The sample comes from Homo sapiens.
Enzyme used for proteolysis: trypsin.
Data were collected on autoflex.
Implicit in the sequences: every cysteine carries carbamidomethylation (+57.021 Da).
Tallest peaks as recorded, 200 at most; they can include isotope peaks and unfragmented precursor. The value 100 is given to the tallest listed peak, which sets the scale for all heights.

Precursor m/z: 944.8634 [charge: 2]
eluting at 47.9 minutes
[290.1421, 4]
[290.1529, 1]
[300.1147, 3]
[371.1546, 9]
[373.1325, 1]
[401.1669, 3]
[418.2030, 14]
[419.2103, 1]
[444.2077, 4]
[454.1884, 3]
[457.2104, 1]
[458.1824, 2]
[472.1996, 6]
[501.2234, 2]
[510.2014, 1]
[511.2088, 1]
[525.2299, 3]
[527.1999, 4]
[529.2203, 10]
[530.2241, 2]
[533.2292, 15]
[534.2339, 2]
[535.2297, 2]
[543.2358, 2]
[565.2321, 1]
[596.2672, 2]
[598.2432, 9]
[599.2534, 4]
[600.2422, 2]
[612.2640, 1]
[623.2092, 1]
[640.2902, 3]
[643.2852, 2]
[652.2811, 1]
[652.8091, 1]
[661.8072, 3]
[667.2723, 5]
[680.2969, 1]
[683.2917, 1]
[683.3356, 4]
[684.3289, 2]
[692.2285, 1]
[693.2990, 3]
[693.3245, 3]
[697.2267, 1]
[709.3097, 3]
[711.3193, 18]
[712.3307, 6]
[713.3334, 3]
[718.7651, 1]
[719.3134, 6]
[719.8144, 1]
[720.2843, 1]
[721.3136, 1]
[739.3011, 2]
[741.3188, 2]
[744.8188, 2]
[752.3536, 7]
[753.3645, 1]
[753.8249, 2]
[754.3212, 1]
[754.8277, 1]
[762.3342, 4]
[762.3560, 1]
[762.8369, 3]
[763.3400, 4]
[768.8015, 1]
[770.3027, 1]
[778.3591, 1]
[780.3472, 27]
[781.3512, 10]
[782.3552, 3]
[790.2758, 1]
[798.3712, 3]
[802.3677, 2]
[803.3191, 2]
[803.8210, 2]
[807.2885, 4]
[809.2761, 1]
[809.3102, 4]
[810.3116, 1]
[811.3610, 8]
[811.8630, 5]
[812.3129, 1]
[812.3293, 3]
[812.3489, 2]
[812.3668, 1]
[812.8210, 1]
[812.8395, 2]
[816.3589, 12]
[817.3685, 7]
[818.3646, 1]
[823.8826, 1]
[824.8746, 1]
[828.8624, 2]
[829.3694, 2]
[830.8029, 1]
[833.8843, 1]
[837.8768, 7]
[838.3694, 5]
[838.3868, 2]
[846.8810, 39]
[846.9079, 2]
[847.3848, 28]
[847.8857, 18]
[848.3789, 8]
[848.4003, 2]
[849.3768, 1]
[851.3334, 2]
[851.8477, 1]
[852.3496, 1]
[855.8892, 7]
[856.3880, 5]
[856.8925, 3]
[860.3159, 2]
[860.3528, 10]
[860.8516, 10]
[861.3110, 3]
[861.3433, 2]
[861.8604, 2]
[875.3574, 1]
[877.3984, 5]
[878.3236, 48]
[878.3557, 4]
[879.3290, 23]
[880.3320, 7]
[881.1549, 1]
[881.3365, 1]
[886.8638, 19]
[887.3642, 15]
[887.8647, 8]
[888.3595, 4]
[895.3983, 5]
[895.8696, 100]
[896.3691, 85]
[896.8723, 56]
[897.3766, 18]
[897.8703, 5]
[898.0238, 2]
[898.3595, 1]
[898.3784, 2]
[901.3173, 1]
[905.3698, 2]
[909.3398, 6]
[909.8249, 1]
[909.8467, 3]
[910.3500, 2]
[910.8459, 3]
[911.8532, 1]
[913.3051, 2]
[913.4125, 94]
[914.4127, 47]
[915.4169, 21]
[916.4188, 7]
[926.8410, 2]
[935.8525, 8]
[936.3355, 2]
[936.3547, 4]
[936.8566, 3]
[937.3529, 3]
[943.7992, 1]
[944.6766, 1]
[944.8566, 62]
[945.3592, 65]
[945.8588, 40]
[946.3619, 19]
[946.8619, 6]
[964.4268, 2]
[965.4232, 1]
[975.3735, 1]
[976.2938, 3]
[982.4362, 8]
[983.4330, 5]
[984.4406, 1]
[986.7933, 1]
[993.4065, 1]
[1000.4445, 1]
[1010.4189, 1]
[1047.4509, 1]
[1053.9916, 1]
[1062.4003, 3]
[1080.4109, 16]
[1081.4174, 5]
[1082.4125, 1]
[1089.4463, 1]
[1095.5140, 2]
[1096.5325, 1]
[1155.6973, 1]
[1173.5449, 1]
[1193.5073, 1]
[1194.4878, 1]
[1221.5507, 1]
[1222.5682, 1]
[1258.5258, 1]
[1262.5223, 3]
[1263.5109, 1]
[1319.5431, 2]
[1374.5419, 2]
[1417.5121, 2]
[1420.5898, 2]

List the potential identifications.
APSDTGS(ph)LS(ph)PPWDQDR (high, 99%)

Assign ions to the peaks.
  290.1421 y2
  371.1546 b4
  401.1669 int. PSDT
  418.2030 y3
  419.2103 y3 isotope
  444.2077 a5
  454.1884 b5-H2O
  472.1996 b5
  529.2203 b6
  530.2241 b6 isotope
  533.2292 y4
  534.2339 y4 isotope
  598.2432 b7-H3PO4
  719.3134 y5
  739.3011 int. PPWDQD
  809.3102 b8
  810.3116 b8 isotope
  816.3589 y6
  817.3685 y6 isotope
  818.3646 y6 2nd isotope
  860.3528 y15-H3PO4++
  860.8516 y15-H3PO4++ isotope
  878.3236 b9-H3PO4
  879.3290 b9-H3PO4 isotope
  880.3320 b9-H3PO4 2nd isotope
  881.3365 b9-H3PO4 3rd isotope
  895.3983 y7-H2O
  895.8696 precursor-H3PO4++
  896.3691 precursor-H3PO4++ isotope
  896.8723 precursor-H3PO4++ 2nd isotope
  897.3766 precursor-H3PO4++ 3rd isotope
  909.3398 y15++
  909.8467 y15++ isotope
  910.3500 y15++ 2nd isotope
  910.8459 y15++ 3rd isotope
  913.4125 y7
  914.4127 y7 isotope
  915.4169 y7 2nd isotope
  916.4188 y7 3rd isotope
  935.8525 precursor-H2O++
  936.3355 precursor-NH3++
  936.3547 precursor-H2O++ isotope
  936.8566 precursor-H2O++ 2nd isotope
  937.3529 precursor-H2O++ 3rd isotope
  944.8566 precursor++
  945.3592 precursor++ isotope
  945.8588 precursor++ 2nd isotope
  946.3619 precursor++ 3rd isotope
  975.3735 b10-H3PO4
  976.2938 b9
  982.4362 y8-H3PO4
  983.4330 y8-H3PO4 isotope
  984.4406 y8-H3PO4 2nd isotope
  1062.4003 y8-H2O
  1080.4109 y8
  1081.4174 y8 isotope
  1082.4125 y8 2nd isotope
  1095.5140 y9-H3PO4
  1262.5223 y10-H3PO4
  1319.5431 y11-H3PO4
  1417.5121 y11
  1420.5898 y12-H3PO4

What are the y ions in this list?
y2, y3, y4, y5, y6, y7, y8, y11 and y15.

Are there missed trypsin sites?
No site was missed.

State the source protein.
Melanoma inhibitory activity protein 2 (MIA2, Q96PC5), residues 1196 to 1211.